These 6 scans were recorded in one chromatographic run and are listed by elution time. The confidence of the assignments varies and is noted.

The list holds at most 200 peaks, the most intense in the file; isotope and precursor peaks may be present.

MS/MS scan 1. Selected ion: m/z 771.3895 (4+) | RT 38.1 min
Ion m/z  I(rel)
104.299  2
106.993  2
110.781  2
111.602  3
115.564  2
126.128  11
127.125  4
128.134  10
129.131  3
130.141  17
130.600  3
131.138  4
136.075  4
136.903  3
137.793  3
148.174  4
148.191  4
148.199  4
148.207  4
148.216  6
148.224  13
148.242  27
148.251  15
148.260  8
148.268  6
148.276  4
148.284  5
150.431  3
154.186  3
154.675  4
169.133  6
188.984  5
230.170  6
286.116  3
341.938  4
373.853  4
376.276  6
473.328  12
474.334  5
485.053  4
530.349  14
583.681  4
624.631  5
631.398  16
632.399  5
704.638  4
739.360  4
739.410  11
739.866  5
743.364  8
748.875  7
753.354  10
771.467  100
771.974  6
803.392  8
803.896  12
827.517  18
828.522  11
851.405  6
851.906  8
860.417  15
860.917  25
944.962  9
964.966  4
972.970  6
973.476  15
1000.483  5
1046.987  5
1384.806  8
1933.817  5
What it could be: {"[+229.1629]-REQGYTPSGTGN[+0.9840]QNPAGM[+15.9949]YPVTGPK[+229.1629]": "40%", "[+229.1629]-REQGYTPSGTGNQN[+0.9840]PAGM[+15.9949]YPVTGPK[+229.1629]": "25%", "[+229.1629]-REQ[+0.9840]GYTPSGTGNQNPAGM[+15.9949]YPVTGPK[+229.1629]": "10%", "[+229.1629]-REQGYTPSGTGNQ[+0.9840]NPAGM[+15.9949]YPVTGPK[+229.1629]": "5%"}
Species: Felis catus
What each peak is under the best match:
376.276	y1
473.328	y2
530.349	y3
631.398	y4
827.517	y6
860.417	y14^2
739.866	b12^2
803.896	b13^2
860.917	b14^2
944.962	b16^2
973.476	b17^2
1046.987	b18^2
851.906	b14-H2O^2
964.966	b17-NH3^2
136.075	imm(Y)
230.170	tag ion
126.128	reporter ion
127.125	reporter ion
128.134	reporter ion
129.131	reporter ion
130.141	reporter ion
131.138	reporter ion
474.334	y2 iso1
632.399	y4 iso1
828.522	y6 iso1

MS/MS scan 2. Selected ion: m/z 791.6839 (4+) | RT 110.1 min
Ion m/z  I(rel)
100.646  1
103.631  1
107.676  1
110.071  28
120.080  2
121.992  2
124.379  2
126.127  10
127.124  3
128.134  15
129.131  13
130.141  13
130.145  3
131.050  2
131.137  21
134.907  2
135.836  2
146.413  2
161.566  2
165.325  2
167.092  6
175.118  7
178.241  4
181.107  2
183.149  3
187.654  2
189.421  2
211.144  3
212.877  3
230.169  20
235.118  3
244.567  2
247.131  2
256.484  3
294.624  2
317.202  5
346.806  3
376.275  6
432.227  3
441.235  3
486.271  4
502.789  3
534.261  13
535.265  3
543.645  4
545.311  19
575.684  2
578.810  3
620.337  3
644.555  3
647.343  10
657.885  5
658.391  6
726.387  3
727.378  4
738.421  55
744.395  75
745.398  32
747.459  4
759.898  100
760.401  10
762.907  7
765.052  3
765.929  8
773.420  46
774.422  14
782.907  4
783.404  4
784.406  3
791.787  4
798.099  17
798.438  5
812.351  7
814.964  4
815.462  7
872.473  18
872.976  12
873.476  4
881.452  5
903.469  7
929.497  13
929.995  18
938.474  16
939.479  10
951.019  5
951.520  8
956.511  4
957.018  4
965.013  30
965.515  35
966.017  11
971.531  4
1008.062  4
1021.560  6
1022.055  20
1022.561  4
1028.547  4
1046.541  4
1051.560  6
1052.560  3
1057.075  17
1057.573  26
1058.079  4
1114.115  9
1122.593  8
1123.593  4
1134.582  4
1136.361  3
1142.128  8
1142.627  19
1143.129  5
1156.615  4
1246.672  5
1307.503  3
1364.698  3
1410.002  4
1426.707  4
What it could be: {"[+229.1629]-SLDLDPSK[+229.1629]TNVN[+0.9840]GGAIALGHPLGGSGTR": "75%", "[+229.1629]-SLDLDPSK[+229.1629]TN[+0.9840]VNGGAIALGHPLGGSGTR": "25%"}
Species: Felis catus
What each peak is under the best match:
175.118	y1
534.261	y6
647.343	y7
744.395	y8
881.452	y9
441.235	y9^2
938.474	y10
1051.560	y11
1122.593	y12
317.202	b1
545.311	b3
658.391	b4
773.420	b5
657.885	b8^2
814.964	b11^2
872.473	b12^2
929.497	b14^2
965.013	b15^2
1021.560	b16^2
1057.075	b17^2
1142.128	b19^2
726.387	y8-H2O
727.378	y8-NH3
432.227	y9-H2O^2
956.511	b15-NH3^2
183.149	int PL-CO
211.144	int PL
235.118	int HP
110.071	imm(H)
230.169	tag ion
126.127	reporter ion
127.124	reporter ion
128.134	reporter ion
129.131	reporter ion
130.141	reporter ion
130.145	reporter ion
131.137	reporter ion
535.265	y6 iso1
745.398	y8 iso1
774.422	b5 iso1
815.462	b11^2 iso1
872.976	b12^2 iso1
873.476	b12^2 iso2
929.995	b14^2 iso1
939.479	y10 iso1
957.018	b15-NH3^2 iso1
965.515	b15^2 iso1
966.017	b15^2 iso2
1052.560	y11 iso1
1057.573	b17^2 iso1
1058.079	b17^2 iso2
1123.593	y12 iso1
1142.627	b19^2 iso1
1143.129	b19^2 iso2

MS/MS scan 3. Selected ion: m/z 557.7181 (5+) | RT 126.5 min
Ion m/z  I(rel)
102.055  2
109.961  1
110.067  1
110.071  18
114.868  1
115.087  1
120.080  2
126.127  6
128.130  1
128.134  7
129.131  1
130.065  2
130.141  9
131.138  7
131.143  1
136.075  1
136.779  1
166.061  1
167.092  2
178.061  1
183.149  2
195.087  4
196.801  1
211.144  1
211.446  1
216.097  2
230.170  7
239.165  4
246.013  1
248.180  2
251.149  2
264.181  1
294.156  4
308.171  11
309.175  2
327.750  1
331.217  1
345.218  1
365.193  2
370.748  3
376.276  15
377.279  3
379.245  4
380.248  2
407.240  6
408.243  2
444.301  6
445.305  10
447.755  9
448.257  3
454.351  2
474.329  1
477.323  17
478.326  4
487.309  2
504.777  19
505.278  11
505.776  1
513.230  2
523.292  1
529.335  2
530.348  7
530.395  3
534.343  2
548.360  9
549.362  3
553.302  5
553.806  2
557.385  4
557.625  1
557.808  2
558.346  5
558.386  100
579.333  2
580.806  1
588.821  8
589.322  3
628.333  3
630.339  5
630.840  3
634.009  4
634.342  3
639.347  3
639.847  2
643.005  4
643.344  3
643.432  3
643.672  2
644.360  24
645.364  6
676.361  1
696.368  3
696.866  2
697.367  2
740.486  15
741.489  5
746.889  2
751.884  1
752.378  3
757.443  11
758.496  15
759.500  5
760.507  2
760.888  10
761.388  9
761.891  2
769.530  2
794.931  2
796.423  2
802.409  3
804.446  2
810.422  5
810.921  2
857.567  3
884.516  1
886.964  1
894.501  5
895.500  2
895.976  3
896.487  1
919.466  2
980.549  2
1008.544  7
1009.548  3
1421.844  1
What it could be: {"[+229.1629]-WIDIHNPATNEVIGHVPLATK[+229.1629] isolated at M+1": "99%"}
Modified residues: a TMT 6/10/11-plex tag on the N-terminus and a TMT 6/10/11-plex tag on K21; Bond coverage: 16 of 20; Species: Felis catus; Order not fixed by the main ion series: W1-I2, I13-H15, P17-L18
What each peak is:
376.276	y1
477.323	y2
239.165	y2^2
548.360	y3
758.496	y5
857.567	y6
529.335	b2
644.360	b3
757.443	b4
894.501	b5
447.755	b5^2
1008.544	b6
504.777	b6^2
553.302	b7^2
588.821	b8^2
639.347	b9^2
696.368	b10^2
760.888	b11^2
810.422	b12^2
643.005	b15^3
530.348	y3-H2O
643.432	y4-H2O
740.486	y5-H2O
370.748	y5-H2O^2
630.339	b9-H2O^2
751.884	b11-H2O^2
752.378	b11-NH3^2
886.964	b14-NH3^2
980.549	a6
167.092	int GH-CO
183.149	int PL-CO
195.087	int GH
211.144	int PL
216.097	int TN
251.149	int IH
294.156	int GHV
308.171	int IGH
365.193	int IHN
407.240	int VIGH
513.230	int PATNE
102.055	imm(E)
110.071	imm(H)
230.170	tag ion
126.127	reporter ion
128.130	reporter ion
128.134	reporter ion
129.131	reporter ion
130.141	reporter ion
131.138	reporter ion
131.143	reporter ion
309.175	int IGH iso1
377.279	y1 iso1
408.243	int VIGH iso1
448.257	b5^2 iso1
478.326	y2 iso1
505.278	b6^2 iso1
505.776	b6^2 iso2
549.362	y3 iso1
553.806	b7^2 iso1
589.322	b8^2 iso1
630.840	b9-H2O^2 iso1
639.847	b9^2 iso1
643.344	b15^3 iso1
643.672	b15^3 iso2
645.364	b3 iso1
696.866	b10^2 iso1
697.367	b10^2 iso2
741.489	y5-H2O iso1
759.500	y5 iso1
760.507	y5 iso2
761.388	b11^2 iso1
761.891	b11^2 iso2
810.921	b12^2 iso1
895.500	b5 iso1
1009.548	b6 iso1

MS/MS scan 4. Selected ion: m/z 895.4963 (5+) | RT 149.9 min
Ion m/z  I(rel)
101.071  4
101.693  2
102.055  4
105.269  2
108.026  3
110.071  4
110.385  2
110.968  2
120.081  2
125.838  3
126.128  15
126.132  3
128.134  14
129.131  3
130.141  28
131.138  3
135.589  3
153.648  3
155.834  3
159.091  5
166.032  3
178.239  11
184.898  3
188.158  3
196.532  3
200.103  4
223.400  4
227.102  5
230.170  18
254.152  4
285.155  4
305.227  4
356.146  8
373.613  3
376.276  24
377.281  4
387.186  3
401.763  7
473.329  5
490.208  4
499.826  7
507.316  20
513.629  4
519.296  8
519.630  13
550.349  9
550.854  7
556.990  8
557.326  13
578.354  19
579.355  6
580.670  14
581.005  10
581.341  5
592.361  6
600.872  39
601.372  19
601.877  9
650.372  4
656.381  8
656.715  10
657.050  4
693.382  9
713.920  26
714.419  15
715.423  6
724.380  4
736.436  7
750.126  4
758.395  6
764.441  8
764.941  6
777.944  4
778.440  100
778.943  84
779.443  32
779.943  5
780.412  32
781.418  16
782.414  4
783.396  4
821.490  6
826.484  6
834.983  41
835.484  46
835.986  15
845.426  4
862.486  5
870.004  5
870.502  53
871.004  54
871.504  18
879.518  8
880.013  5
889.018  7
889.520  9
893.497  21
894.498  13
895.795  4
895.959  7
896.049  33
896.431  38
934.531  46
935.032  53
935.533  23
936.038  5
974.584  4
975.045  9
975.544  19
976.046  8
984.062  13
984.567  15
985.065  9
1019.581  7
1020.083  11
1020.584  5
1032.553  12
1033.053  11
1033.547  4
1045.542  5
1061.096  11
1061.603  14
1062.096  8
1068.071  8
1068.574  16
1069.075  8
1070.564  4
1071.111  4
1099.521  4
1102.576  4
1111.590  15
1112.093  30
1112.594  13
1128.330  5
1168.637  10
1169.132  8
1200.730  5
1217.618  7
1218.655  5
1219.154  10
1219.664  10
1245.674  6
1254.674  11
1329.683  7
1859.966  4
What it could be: {"[+229.1629]-QSK[+229.1629]PVTTPEEIAQVATISAN[+0.9840]GDK[+229.1629]EIGNIISDAMK[+229.1629]": "95%"}
Modified residues: a TMT 6/10/11-plex tag on the N-terminus, a TMT 6/10/11-plex tag on K3, deamidation on N20, a TMT 6/10/11-plex tag on K23 and a TMT 6/10/11-plex tag on K34; Bond coverage: 22 of 33; Species: Felis catus; Order not fixed by the main ion series: Q1-K3, P4-V5, P8-E9, T16-I17, G21-D22, K23-I28
What each peak is:
376.276	y1
507.316	y2
578.354	y3
693.382	y4
780.412	y5
893.497	y6
889.018	y12^2
975.045	y14^2
1032.553	y15^2
1068.071	y16^2
1111.590	y17^2
1218.655	y19^2
401.763	b3^2
499.826	b5^2
550.349	b6^2
1200.730	b7
600.872	b7^2
713.920	b9^2
778.440	b10^2
834.983	b11^2
870.502	b12^2
934.531	b13^2
984.062	b14^2
1019.581	b15^2
1102.576	y17-H2O^2
1245.674	y20-NH3^2
592.361	b7-NH3^2
975.544	b14-NH3^2
1061.096	b16-H2O^2
1254.674	b20-NH3^2
200.103	int AQ
227.102	int PE
285.155	int IGN
356.146	int PEE
387.186	int ISAN[+0.9840]
715.423	int DK[+229.1629]EI
101.071	imm(Q)
102.055	imm(E)
230.170	tag ion
126.128	reporter ion
126.132	reporter ion
128.134	reporter ion
129.131	reporter ion
130.141	reporter ion
131.138	reporter ion
377.281	y1 iso1
550.854	b6^2 iso1
579.355	y3 iso1
601.372	b7^2 iso1
601.877	b7^2 iso2
714.419	b9^2 iso1
778.943	b10^2 iso1
779.443	b10^2 iso2
779.943	b10^2 iso3
781.418	y5 iso1
782.414	y5 iso2
835.484	b11^2 iso1
835.986	b11^2 iso2
871.004	b12^2 iso1
871.504	b12^2 iso2
889.520	y12^2 iso1
894.498	y6 iso1
935.032	b13^2 iso1
935.533	b13^2 iso2
936.038	b13^2 iso3
976.046	b14-NH3^2 iso1
984.567	b14^2 iso1
985.065	b14^2 iso2
1020.083	b15^2 iso1
1020.584	b15^2 iso2
1033.053	y15^2 iso1
1033.547	y15^2 iso2
1061.603	b16-H2O^2 iso1
1062.096	b16-H2O^2 iso2
1068.574	y16^2 iso1
1069.075	y16^2 iso2
1112.093	y17^2 iso1
1112.594	y17^2 iso2
1219.154	y19^2 iso1
1219.664	y19^2 iso2

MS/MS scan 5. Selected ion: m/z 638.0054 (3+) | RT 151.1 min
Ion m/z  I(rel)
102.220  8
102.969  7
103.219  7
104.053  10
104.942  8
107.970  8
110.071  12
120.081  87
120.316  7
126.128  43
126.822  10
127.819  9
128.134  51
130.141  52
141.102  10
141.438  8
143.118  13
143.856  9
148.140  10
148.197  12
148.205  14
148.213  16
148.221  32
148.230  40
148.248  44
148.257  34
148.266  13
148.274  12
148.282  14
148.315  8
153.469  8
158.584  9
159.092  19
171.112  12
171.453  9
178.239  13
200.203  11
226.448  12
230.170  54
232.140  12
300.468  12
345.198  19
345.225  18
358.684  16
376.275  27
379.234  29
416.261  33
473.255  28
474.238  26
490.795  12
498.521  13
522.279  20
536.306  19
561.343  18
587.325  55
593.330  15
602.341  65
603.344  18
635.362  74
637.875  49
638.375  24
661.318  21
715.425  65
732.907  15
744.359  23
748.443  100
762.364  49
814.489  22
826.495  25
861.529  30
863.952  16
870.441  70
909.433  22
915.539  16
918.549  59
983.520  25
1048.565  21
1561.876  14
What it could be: {"[+229.1629]-ENMGTFSTVLWAIGR isolated at M+1": "99%"}
Modified residues: a TMT 6/10/11-plex tag on the N-terminus; Bond coverage: 11 of 14; Species: Felis catus; Order not fixed by the main ion series: E1-N2, M3-G4, G14-R15
What each peak is:
232.140	y2
345.225	y3
416.261	y4
602.341	y5
715.425	y6
814.489	y7
915.539	y8
473.255	b2
661.318	b4
762.364	b5
909.433	b6
744.359	b5-H2O
104.053	imm(M)
120.081	imm(F)
159.092	imm(W)
230.170	tag ion
126.128	reporter ion
128.134	reporter ion
130.141	reporter ion
603.344	y5 iso1

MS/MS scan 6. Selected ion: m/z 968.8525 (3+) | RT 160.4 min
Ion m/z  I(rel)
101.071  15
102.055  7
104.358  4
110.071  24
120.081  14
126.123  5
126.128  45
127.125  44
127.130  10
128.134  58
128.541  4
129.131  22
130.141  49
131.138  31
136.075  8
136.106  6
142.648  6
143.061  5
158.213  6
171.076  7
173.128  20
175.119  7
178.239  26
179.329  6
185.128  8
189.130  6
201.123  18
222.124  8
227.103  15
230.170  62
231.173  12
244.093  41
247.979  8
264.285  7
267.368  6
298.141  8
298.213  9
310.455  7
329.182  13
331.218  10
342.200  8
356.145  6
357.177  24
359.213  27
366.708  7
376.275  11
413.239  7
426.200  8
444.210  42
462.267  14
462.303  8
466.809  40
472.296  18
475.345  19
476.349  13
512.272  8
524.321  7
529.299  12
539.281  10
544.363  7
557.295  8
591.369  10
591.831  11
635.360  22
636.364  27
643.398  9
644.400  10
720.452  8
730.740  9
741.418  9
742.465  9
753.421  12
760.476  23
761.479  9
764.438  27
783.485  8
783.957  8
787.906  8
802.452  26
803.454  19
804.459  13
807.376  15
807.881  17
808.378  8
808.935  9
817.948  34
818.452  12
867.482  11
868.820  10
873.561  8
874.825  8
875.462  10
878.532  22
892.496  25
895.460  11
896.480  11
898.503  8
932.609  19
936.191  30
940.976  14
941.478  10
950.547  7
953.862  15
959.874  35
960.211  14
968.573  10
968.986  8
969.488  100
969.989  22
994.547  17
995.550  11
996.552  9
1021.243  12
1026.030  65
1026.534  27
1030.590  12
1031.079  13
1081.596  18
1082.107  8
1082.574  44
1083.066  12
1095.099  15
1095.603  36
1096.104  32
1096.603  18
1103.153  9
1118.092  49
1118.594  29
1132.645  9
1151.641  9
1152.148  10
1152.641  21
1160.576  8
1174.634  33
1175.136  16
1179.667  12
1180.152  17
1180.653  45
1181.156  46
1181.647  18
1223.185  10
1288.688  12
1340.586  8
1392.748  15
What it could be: {"SLQDIIAILGMDELSEEDK[+229.1629]LTVSR": "99%"}
Modified residues: a TMT 6/10/11-plex tag on K19; Bond coverage: 16 of 23; Order not fixed by the main ion series: S1-L2, L9-G10, S15-E17, K19-L20, T21-S23
What each peak is:
175.119	y1
462.267	y4
932.609	y6
466.809	y6^2
524.321	y7^2
1392.748	y10
753.421	y11^2
817.948	y12^2
875.462	y13^2
940.976	y14^2
1026.030	y16^2
1082.574	y17^2
1118.092	y18^2
1174.634	y19^2
1288.688	y21^2
201.123	b2
329.182	b3
444.210	b4
557.295	b5
741.418	b7
808.935	y12-H2O^2
426.200	b4-H2O
539.281	b5-H2O
173.128	a2
529.299	a5
298.213	int IIA
342.200	int DII
357.177	int LQD
413.239	int DIIA
101.071	imm(Q)
102.055	imm(E)
230.170	tag ion
126.123	reporter ion
126.128	reporter ion
127.125	reporter ion
127.130	reporter ion
128.134	reporter ion
129.131	reporter ion
130.141	reporter ion
131.138	reporter ion
231.173	tag ion iso1
818.452	y12^2 iso1
941.478	y14^2 iso1
1026.534	y16^2 iso1
1083.066	y17^2 iso1
1118.594	y18^2 iso1
1175.136	y19^2 iso1

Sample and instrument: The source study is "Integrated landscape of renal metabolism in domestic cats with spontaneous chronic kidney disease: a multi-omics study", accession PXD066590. Sample organism: Felis catus. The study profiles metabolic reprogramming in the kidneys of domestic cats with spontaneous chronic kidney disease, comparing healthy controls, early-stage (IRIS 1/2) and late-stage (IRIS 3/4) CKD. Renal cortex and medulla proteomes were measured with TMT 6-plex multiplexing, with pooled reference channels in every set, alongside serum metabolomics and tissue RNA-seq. Protein cleavage by trypsin. Mass spectrometer: Orbitrap Fusion Lumos.